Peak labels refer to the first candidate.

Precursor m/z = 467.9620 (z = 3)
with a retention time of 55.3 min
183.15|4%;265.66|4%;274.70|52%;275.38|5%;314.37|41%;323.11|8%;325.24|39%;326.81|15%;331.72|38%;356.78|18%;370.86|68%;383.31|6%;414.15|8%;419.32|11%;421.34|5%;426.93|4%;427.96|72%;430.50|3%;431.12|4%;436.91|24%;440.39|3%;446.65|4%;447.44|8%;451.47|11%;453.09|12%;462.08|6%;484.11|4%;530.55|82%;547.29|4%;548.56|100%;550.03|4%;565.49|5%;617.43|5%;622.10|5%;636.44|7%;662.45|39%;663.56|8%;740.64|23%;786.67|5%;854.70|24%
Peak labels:
- 451.47: y1
- 548.56: y2
- 662.45: y3
- 436.91: y5^2
- 314.37: b3^2
- 740.64: b4
- 370.86: b4^2
- 854.70: b5
- 427.96: b5^2
- 530.55: b2 or y2-18
- 663.56: y3 M+1
First choice: [TMTpro]-PQPLNPK[TMTpro], probability 95%
Intensity explained: 62%
Source protein: Beta-crystallin B2 (Crybb2, P62696)
Protein positions: 12-18

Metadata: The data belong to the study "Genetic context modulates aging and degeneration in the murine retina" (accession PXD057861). Sample species: Mus musculus. Sample conditions: material: retina; mixed conditions: nine mouse strains at 4, 12 and 18 months, both sexes, plus pooled carrier channel. The proteins were cleaved with trypsin. Mass spectrometer: Orbitrap Eclipse. Fragmentation method: CID. MS2 resolution: low (0.5 m/z tolerance).